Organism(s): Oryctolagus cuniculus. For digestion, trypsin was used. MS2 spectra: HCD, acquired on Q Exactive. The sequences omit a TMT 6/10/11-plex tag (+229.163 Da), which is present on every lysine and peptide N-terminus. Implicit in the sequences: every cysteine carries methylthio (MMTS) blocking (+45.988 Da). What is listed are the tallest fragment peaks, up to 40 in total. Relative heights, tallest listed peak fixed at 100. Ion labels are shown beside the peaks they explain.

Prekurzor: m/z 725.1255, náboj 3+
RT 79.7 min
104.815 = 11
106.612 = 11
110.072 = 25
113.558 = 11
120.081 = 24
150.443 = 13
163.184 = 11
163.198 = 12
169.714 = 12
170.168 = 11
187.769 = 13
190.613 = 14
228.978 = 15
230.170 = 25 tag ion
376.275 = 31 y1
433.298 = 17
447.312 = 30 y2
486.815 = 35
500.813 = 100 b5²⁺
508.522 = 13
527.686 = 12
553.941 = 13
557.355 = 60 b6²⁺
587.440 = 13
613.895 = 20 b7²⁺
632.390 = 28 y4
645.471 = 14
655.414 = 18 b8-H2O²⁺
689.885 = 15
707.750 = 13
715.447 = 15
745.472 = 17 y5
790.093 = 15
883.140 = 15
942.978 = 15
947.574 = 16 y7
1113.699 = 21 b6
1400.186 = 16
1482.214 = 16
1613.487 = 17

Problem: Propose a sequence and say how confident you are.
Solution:
- KNLGELITTLNAAK: 0.99

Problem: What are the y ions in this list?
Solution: y1, y2, y4, y5 and y7.